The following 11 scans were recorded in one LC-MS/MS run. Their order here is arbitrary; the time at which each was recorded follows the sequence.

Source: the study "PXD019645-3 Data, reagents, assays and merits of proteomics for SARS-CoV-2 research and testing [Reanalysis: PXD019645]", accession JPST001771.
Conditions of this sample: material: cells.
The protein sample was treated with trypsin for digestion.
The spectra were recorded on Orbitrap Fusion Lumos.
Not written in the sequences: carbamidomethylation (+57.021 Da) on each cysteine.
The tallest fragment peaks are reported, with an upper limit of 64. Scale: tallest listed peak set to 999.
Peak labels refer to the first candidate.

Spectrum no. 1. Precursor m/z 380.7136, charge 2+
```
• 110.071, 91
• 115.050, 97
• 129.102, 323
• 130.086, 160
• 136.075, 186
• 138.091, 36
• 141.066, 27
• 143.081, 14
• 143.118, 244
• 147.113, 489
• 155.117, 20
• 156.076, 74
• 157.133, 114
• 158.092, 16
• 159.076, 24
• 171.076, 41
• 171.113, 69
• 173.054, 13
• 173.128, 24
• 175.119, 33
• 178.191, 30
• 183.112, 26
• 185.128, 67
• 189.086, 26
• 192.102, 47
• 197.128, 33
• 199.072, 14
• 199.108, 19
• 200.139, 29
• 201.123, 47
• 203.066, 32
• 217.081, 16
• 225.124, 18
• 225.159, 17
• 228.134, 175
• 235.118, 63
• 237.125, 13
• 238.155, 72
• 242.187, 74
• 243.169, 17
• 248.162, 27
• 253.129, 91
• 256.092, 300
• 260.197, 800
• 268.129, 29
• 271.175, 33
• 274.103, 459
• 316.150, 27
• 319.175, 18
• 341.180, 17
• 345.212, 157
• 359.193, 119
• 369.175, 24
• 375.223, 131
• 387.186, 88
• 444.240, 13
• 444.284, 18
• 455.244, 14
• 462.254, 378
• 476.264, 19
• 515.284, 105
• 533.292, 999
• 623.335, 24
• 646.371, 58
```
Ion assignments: [(147.113, "y1 +K"), (260.197, "y2 +L"), (375.223, "y3 +D"), (462.254, "y4 +S"), (533.292, "y5 +A"), (646.371, "y6 +L"), (115.050, "b2 +GG"), (228.134, "b3 +L"), (129.102, "y1-H2O"), (130.086, "y1-NH3"), (242.187, "y2-H2O"), (243.169, "y2-NH3"), (444.240, "y4-H2O"), (515.284, "y5-H2O"), (200.139, "a3"), (141.066, "int AS-H2O"), (143.118, "int GL-CO"), (157.133, "int LA-CO"), (159.076, "int AS"), (171.113, "int GL"), (185.128, "int LA"), (203.066, "int SD"), (256.092, "int ASD-H2O"), (274.103, "int ASD"), (316.150, "int SDL"), (387.186, "int LASD")]
ID: GGLASDLK (confident)
Recorded at 5.4 min

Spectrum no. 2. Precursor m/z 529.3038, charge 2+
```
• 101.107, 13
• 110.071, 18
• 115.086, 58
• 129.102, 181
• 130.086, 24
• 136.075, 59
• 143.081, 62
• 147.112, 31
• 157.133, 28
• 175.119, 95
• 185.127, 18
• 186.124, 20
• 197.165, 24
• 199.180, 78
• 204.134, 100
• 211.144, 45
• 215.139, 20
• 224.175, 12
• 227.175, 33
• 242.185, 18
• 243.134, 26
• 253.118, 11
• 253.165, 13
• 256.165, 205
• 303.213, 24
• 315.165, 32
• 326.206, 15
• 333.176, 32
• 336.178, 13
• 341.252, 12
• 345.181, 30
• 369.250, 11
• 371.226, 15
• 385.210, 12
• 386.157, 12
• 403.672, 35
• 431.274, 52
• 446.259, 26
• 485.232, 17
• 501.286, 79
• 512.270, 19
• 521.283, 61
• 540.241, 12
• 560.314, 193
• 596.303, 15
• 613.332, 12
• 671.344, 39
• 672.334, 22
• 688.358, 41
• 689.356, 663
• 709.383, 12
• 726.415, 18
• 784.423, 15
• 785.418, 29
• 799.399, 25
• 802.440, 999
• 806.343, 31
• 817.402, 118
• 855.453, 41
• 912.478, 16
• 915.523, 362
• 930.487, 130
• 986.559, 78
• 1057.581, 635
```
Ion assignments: [(175.119, "y1 +R"), (303.213, "y2 +K"), (431.274, "y3 +Q"), (560.314, "y4 +E"), (689.356, "y5 +E"), (345.181, "y5²⁺"), (802.440, "y6 +I"), (915.523, "y7 +I"), (986.559, "y8 +A"), (143.081, "b2 +AA"), (256.165, "b3 +I"), (369.250, "b4 +I"), (671.344, "y5-H2O"), (672.334, "y5-NH3"), (336.178, "y5-H2O²⁺"), (784.423, "y6-H2O"), (785.418, "y6-NH3"), (115.086, "a2"), (341.252, "a4"), (157.133, "int AI-CO"), (185.127, "int AI"), (199.180, "int II-CO"), (215.139, "int IE-CO"), (227.175, "int II"), (243.134, "int IE"), (101.107, "imm(K)")]
ID: AAIIEEQKR (confident)
Recorded at 3.2 min

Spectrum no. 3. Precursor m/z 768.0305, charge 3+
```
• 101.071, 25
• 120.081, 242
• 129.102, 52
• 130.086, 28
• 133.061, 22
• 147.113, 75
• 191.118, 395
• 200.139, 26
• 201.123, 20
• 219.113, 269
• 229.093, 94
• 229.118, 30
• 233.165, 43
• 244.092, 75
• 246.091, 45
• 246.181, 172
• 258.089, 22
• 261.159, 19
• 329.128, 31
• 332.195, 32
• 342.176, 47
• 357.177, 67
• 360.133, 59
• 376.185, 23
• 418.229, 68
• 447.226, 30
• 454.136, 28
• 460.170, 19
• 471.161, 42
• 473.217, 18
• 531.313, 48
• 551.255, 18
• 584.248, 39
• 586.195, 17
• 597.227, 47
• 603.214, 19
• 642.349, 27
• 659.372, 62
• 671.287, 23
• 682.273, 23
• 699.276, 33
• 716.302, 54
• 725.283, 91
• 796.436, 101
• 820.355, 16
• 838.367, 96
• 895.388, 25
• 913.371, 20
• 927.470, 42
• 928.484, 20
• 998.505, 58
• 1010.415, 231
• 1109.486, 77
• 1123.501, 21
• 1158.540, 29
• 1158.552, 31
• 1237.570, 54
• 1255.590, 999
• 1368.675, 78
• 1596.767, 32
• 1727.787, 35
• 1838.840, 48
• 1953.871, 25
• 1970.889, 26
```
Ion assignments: [(147.113, "y1 +K"), (246.181, "y2 +V"), (418.229, "y4 +GD"), (531.313, "y5 +I"), (659.372, "y6 +Q"), (796.436, "y7 +H"), (927.470, "y8 +M"), (998.505, "y9 +A"), (1158.540, "y10 +C"), (1255.590, "y11 +P"), (1368.675, "y12 +L"), (1596.767, "y14 +NN"), (1727.787, "y15 +M"), (1970.889, "y17 +DQ"), (219.113, "b2 +AF"), (332.195, "b3 +L"), (447.226, "b4 +D"), (129.102, "y1-H2O"), (130.086, "y1-NH3"), (642.349, "y6-NH3"), (1237.570, "y11-H2O"), (1838.840, "y16-NH3"), (1953.871, "y17-NH3"), (191.118, "a2"), (201.123, "int LD-CO"), (229.093, "int NN"), (229.118, "int LD"), (233.165, "int FL-CO"), (244.092, "int DQ"), (246.091, "int MN"), (258.089, "int PC"), (261.159, "int FL"), (329.128, "int PCA"), (342.176, "int NNL"), (357.177, "int LDQ"), (360.133, "int MNN"), (376.185, "int FLD"), (460.170, "int PCAM"), (473.217, "int MNNL"), (597.227, "int PCAMH"), (725.283, "int PCAMHQ"), (101.071, "imm(Q)"), (120.081, "imm(F)")]
ID: AFLDQMNNLPCAMHQIGDVK (confident)
Recorded at 13.0 min

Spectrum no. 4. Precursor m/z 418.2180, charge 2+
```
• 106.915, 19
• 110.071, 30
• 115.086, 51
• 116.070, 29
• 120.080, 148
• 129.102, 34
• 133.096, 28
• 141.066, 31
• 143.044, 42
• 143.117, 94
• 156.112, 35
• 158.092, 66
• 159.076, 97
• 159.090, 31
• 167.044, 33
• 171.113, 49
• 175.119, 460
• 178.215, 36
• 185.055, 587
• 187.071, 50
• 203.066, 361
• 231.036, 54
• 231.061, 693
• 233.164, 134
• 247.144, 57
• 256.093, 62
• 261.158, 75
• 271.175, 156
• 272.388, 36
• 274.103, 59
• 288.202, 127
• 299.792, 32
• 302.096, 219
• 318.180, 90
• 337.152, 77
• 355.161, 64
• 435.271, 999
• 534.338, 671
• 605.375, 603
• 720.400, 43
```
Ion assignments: [(175.119, "y1 +R"), (288.202, "y2 +I"), (435.271, "y3 +F"), (534.338, "y4 +V"), (605.375, "y5 +A"), (720.400, "y6 +D"), (231.061, "b2 +DD"), (302.096, "b3 +A"), (158.092, "y1-NH3"), (271.175, "y2-NH3"), (203.066, "a2"), (274.103, "a3"), (143.117, "int AV-CO"), (159.076, "int DA-CO"), (171.113, "int AV"), (187.071, "int DA"), (233.164, "int FI-CO"), (247.144, "int VF"), (261.158, "int FI"), (318.180, "int AVF"), (120.080, "imm(F)")]
ID: DDAVFIR (confident)
Recorded at 8.9 min

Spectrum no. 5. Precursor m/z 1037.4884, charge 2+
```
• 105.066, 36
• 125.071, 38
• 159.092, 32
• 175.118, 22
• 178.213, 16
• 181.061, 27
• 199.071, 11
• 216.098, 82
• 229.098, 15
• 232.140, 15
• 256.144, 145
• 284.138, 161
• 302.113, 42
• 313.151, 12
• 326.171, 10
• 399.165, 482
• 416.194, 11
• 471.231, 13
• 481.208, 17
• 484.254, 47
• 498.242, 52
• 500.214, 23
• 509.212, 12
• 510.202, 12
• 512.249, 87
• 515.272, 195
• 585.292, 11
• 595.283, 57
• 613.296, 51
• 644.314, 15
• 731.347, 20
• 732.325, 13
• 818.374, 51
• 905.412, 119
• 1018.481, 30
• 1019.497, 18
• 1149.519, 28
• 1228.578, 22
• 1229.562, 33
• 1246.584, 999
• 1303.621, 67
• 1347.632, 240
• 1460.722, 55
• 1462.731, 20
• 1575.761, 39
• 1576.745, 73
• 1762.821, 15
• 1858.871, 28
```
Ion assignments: [(175.118, "y1 +R"), (232.140, "y2 +G"), (515.272, "y4 +PW"), (644.314, "y5 +E"), (731.347, "y6 +S"), (818.374, "y7 +S"), (905.412, "y8 +S"), (1018.481, "y9 +L"), (1149.519, "y10 +M"), (1246.584, "y11 +P"), (1347.632, "y12 +T"), (1460.722, "y13 +L"), (1575.761, "y14 +D"), (1858.871, "y16 +PW"), (216.098, "b2 +SQ"), (313.151, "b3 +P"), (498.242, "y4-NH3"), (1228.578, "y11-H2O"), (1229.562, "y11-NH3"), (199.071, "b2-NH3"), (229.098, "int PM"), (256.144, "int PW-CO"), (284.138, "int PW"), (302.113, "int WD"), (399.165, "int PWD"), (500.214, "int SEPW"), (512.249, "int PWDL"), (613.296, "int PWDLT"), (159.092, "imm(W)")]
ID: SQPWDLTPMLSSSEPWGR (confident)
Recorded at 15.7 min

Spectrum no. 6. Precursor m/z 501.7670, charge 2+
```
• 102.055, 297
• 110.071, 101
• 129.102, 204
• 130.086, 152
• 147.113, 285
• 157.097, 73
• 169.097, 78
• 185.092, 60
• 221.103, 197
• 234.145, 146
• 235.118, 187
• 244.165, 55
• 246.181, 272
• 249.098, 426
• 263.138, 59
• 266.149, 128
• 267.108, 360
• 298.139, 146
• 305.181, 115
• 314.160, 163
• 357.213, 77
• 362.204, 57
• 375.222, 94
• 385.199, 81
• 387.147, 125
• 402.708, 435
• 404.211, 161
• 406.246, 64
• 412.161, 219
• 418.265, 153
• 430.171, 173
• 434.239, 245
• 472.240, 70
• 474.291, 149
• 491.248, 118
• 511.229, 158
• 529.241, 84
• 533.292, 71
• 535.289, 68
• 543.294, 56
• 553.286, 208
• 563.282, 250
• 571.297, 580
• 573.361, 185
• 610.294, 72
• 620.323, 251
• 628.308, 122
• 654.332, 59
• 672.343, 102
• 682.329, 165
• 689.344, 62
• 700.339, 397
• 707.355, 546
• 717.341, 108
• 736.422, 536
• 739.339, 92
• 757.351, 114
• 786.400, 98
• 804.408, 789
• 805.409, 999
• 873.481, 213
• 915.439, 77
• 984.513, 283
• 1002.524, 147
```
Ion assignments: [(147.113, "y1 +K"), (246.181, "y2 +V"), (375.222, "y3 +E"), (474.291, "y4 +V"), (573.361, "y5 +V"), (736.422, "y6 +Y"), (873.481, "y7 +H"), (267.108, "b2 +EH"), (430.171, "b3 +Y"), (529.241, "b4 +V"), (628.308, "b5 +V"), (757.351, "b6 +E"), (129.102, "y1-H2O"), (130.086, "y1-NH3"), (357.213, "y3-H2O"), (249.098, "b2-H2O"), (412.161, "b3-H2O"), (511.229, "b4-H2O"), (610.294, "b5-H2O"), (739.339, "b6-H2O"), (102.055, "a1"), (1002.524, "parent"), (362.204, "int YVV"), (491.248, "int YVVE"), (110.071, "imm(H)")]
ID: EHYVVEVK (confident)
Recorded at 4.7 min

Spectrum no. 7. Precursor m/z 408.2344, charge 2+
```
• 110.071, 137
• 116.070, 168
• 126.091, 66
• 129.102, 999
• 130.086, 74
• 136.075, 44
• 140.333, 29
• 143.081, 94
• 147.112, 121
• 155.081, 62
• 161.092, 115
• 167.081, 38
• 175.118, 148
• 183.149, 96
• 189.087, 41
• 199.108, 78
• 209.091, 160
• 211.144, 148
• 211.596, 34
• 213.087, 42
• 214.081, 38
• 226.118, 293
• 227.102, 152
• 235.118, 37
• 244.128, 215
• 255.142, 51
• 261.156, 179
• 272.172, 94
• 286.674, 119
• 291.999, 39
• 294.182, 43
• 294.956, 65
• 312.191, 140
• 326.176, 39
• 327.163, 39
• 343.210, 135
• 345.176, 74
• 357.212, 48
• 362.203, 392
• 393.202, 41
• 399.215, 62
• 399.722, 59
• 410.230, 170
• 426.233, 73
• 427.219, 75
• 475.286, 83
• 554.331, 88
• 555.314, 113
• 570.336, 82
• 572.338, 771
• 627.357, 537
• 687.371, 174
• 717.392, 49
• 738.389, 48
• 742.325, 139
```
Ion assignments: [(147.112, "y1 +K"), (261.156, "y2 +N"), (362.203, "y3 +T"), (475.286, "y4 +L"), (572.338, "y5 +P"), (286.674, "y5²⁺"), (687.371, "y6 +D"), (244.128, "b2 +KD"), (555.314, "b5 +PLT"), (129.102, "y1-H2O"), (130.086, "y1-NH3"), (345.176, "y3-NH3"), (554.331, "y5-H2O"), (226.118, "b2-H2O"), (227.102, "b2-NH3"), (326.176, "b6-H2O²⁺"), (399.722, "parent-NH3²⁺"), (294.182, "int PLT-H2O"), (312.191, "int PLT"), (426.233, "int PLTN"), (427.219, "int DPLT")]
ID: KDPLTNK (confident)
Recorded at 2.7 min

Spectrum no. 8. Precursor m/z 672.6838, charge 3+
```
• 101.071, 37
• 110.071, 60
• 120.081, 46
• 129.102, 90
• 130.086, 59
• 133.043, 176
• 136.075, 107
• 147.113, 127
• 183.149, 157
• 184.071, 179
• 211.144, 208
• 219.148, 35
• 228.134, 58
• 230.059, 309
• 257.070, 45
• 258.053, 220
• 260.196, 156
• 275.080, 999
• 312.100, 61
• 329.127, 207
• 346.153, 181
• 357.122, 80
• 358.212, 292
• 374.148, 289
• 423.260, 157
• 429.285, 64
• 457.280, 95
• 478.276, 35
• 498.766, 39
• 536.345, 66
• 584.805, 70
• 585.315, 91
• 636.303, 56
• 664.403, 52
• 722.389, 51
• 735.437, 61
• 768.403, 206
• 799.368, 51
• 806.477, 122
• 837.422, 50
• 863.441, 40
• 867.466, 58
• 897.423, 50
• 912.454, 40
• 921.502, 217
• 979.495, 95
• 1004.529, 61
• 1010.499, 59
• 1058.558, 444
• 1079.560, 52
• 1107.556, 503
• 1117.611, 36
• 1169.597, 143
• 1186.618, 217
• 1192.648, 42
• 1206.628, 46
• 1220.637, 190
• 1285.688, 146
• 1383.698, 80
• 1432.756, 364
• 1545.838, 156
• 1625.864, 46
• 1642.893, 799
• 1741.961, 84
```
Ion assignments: [(147.113, "y1 +K"), (260.196, "y2 +L"), (423.260, "y3 +Y"), (536.345, "y4 +L"), (664.403, "y5 +Q"), (735.437, "y6 +A"), (806.477, "y7 +A"), (921.502, "y8 +D"), (1058.558, "y9 +H"), (1186.618, "y10 +Q"), (1285.688, "y11 +V"), (1432.756, "y12 +F"), (1545.838, "y13 +L"), (1642.893, "y14 +P"), (1741.961, "y15 +V"), (275.080, "b2 +CN"), (374.148, "b3 +V"), (129.102, "y1-H2O"), (130.086, "y1-NH3"), (1169.597, "y10-NH3"), (584.805, "y10-H2O²⁺"), (1625.864, "y14-NH3"), (257.070, "b2-H2O"), (258.053, "b2-NH3"), (357.122, "b3-NH3"), (133.043, "a1"), (346.153, "a3"), (183.149, "int PL-CO"), (211.144, "int PL"), (228.134, "int VQ"), (358.212, "int PLF"), (457.280, "int VPLF"), (101.071, "imm(Q)"), (110.071, "imm(H)"), (120.081, "imm(F)"), (136.075, "imm(Y)")]
ID: CNVPLFVQHDAAQLYLK (confident)
Recorded at 12.0 min

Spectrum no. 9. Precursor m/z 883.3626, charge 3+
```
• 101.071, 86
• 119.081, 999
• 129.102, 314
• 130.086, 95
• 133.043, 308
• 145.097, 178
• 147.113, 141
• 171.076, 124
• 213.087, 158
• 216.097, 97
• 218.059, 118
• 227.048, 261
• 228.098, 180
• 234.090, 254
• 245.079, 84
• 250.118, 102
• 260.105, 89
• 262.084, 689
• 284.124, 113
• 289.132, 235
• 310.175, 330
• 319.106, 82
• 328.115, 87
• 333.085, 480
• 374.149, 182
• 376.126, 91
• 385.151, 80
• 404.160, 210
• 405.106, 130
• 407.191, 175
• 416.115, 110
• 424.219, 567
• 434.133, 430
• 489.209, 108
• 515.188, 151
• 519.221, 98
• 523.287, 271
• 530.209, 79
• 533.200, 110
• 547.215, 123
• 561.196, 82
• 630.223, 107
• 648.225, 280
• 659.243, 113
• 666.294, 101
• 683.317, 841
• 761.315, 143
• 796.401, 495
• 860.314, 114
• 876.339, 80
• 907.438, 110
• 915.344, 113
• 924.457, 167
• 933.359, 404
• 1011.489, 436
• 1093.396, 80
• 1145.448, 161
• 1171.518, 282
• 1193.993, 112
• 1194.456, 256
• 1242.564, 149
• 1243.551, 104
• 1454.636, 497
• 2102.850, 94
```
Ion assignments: [(147.113, "y1 +K"), (310.175, "y2 +Y"), (424.219, "y3 +N"), (523.287, "y4 +V"), (683.317, "y5 +C"), (796.401, "y6 +I"), (924.457, "y7 +Q"), (1011.489, "y8 +S"), (1171.518, "y9 +C"), (1242.564, "y10 +A"), (1454.636, "y12 +PD"), (1193.993, "y20²⁺"), (262.084, "b2 +TC"), (319.106, "b3 +G"), (434.133, "b4 +D"), (547.215, "b5 +I"), (129.102, "y1-H2O"), (130.086, "y1-NH3"), (407.191, "y3-NH3"), (666.294, "y5-NH3"), (907.438, "y7-NH3"), (234.090, "a2"), (519.221, "a5"), (213.087, "int DP"), (216.097, "int SQ"), (218.059, "int CG"), (245.079, "int DE"), (260.105, "int CV"), (284.124, "int PDA"), (289.132, "int CK"), (328.115, "int DPD"), (333.085, "int CGD"), (374.149, "int CVN"), (376.126, "int CSQ"), (404.160, "int CKD"), (405.106, "int DEC"), (489.209, "int CSQI"), (533.200, "int DECK"), (659.243, "int PDACSQ"), (101.071, "imm(Q)"), (133.043, "imm(C(cam))")]
ID: TCGDIDECKDPDACSQICVNYK (confident)
Recorded at 7.9 min

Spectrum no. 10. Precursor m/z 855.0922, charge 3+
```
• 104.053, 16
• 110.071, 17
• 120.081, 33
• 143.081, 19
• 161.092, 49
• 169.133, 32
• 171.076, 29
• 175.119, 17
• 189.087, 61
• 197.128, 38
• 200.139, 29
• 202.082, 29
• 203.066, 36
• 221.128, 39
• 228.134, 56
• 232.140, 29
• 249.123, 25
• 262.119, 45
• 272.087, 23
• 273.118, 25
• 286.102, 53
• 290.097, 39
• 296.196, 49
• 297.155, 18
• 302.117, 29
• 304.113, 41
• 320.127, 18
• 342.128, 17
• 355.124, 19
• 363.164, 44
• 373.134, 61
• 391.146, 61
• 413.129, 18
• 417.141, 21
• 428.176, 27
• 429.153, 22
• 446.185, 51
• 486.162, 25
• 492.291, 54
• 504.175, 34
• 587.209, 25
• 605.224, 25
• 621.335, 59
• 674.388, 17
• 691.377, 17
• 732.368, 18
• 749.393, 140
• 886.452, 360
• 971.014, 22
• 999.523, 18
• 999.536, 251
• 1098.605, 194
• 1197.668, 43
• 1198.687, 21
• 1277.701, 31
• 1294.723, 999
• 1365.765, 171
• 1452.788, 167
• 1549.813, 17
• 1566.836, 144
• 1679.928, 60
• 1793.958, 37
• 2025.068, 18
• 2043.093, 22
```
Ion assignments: [(175.119, "y1 +R"), (232.140, "y2 +G"), (492.291, "y4 +FL"), (621.335, "y5 +E"), (749.393, "y6 +Q"), (886.452, "y7 +H"), (999.536, "y8 +L"), (1098.605, "y9 +V"), (1197.668, "y10 +V"), (1294.723, "y11 +P"), (1365.765, "y12 +A"), (1452.788, "y13 +S"), (1566.836, "y14 +N"), (1679.928, "y15 +L"), (1793.958, "y16 +N"), (971.014, "y17²⁺ +F"), (189.087, "b2 +TS"), (304.113, "b3 +D"), (391.146, "b4 +S"), (732.368, "y6-NH3"), (1277.701, "y11-NH3"), (1549.813, "y14-NH3"), (2025.068, "y18-NH3"), (171.076, "b2-H2O"), (286.102, "b3-H2O"), (373.134, "b4-H2O"), (504.175, "b5-H2O"), (605.224, "b6-H2O"), (161.092, "a2"), (169.133, "int PV-CO"), (197.128, "int PV"), (200.139, "int NL-CO"), (202.082, "int NS"), (203.066, "int SD"), (221.128, "int TF-CO"), (228.134, "int NL"), (249.123, "int TF"), (262.119, "int FN"), (272.087, "int SDS-H2O"), (273.118, "int NSA"), (290.097, "int SDS"), (296.196, "int PVV"), (302.117, "int SMT-H2O"), (320.127, "int SMT"), (363.164, "int TFN"), (104.053, "imm(M)"), (110.071, "imm(H)"), (120.081, "imm(F)")]
ID: TSDSMTFNLNSAPVVLHQEFLGR (confident)
Recorded at 14.3 min

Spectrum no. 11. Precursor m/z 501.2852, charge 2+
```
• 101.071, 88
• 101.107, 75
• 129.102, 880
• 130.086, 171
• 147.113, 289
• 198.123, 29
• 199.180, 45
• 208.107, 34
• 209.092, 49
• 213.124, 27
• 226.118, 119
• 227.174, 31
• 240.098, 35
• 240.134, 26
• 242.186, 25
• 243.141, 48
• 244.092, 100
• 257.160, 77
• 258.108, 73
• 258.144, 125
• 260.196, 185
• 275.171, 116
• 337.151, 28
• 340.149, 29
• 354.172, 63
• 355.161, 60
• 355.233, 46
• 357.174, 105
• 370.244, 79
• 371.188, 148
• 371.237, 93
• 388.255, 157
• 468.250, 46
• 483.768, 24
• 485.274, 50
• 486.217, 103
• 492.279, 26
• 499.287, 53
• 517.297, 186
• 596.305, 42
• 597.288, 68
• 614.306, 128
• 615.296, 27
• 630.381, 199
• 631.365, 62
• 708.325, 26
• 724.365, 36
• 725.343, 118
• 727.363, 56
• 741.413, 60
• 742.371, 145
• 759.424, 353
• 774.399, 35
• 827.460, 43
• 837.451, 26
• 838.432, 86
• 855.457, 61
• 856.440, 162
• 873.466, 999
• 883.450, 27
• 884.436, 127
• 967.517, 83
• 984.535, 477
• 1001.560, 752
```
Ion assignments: [(147.113, "y1 +K"), (260.196, "y2 +L"), (388.255, "y3 +Q"), (517.297, "y4 +E"), (630.381, "y5 +L"), (759.424, "y6 +E"), (873.466, "y7 +N"), (485.274, "b4"), (742.371, "b6 +EQ"), (855.457, "b7 +L"), (129.102, "y1-H2O"), (130.086, "y1-NH3"), (242.186, "y2-H2O"), (370.244, "y3-H2O"), (499.287, "y4-H2O"), (741.413, "y6-H2O"), (856.440, "y7-NH3"), (226.118, "b2-NH3"), (355.161, "b3-NH3"), (596.305, "b5-H2O"), (597.288, "b5-NH3"), (724.365, "b6-H2O"), (725.343, "b6-NH3"), (837.451, "b7-H2O"), (838.432, "b7-NH3"), (101.107, "a1"), (827.460, "a7"), (492.279, "parent-H2O²⁺"), (1001.560, "parent"), (240.098, "int EQ-H2O"), (244.092, "int NE"), (258.108, "int EQ"), (357.174, "int NEL"), (486.217, "int NELE"), (101.071, "imm(Q)")]
ID: KNELEQLK (confident)
Recorded at 4.1 min